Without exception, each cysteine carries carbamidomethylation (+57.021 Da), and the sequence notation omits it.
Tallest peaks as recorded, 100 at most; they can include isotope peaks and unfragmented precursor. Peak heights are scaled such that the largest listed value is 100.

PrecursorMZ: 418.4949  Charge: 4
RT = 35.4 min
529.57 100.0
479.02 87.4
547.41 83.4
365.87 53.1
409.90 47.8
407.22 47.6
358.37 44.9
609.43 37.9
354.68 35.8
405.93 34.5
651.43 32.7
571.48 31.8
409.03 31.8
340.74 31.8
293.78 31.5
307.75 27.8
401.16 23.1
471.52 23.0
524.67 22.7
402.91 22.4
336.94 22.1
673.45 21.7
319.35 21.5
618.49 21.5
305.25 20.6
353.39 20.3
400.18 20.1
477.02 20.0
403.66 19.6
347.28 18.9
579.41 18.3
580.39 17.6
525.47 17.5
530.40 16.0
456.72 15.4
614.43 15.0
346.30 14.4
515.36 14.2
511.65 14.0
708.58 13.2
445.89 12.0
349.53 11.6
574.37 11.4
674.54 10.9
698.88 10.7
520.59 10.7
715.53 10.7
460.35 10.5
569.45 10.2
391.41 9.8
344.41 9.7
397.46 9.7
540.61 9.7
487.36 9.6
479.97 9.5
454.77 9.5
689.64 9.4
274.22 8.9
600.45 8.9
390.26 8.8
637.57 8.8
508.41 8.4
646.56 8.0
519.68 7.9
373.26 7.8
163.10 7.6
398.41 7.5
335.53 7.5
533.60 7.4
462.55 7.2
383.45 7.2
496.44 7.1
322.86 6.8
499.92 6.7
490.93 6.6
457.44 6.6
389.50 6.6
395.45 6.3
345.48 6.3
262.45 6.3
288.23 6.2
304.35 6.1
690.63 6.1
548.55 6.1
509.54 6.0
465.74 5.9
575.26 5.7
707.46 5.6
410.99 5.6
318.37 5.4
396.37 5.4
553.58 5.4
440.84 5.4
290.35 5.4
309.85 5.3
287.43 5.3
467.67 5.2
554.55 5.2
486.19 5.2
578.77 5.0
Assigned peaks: y(3) = 390.26, y(4) = 487.36, y(5) = 574.37, y(6) = 673.45, y(7)(2+) = 365.87, y(9)(2+) = 479.02, y(10)(2+) = 529.57, b(3) = 401.16, b(4) = 515.36, b(5) = 614.43, b(5)(2+) = 307.75, b(6) = 715.53, b(6)(2+) = 358.37, b(8)(2+) = 471.52, b(13)(2+) = 698.88, y(5)+i = 575.26, y(6)+i = 674.54
Candidates:
* FRPNVTILGVSPDKK - 99%
Mods: none
Formula: C76H127N21O21
Calculated monoisotopic mass: 1669.9515 Da
Precursor error: -0.6 ppm
Share of listed intensity explained: 29%
Backbone bonds with an ion: 10 of 14
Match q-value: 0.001

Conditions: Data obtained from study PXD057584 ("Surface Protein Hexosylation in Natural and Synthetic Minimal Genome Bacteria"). Species listed for the study: Mycoplasmoides genitalium G37 and Mycoplasma mycoides subsp. capri str. GM12. Conditions of this sample: strain: JCVI-Syn3A; material: membrane-enriched cell fraction; genotype: synthetic minimal genome; medium: SP4 medium with 3 mg/mL maltose; time: stationary phase; extract: trypsin/Lys-C digest, C18 cleanup. Proteolysis: trypsin. MS/MS acquired on LTQ Orbitrap Velos Pro. Fragment m/z values are accurate only to about 0.5.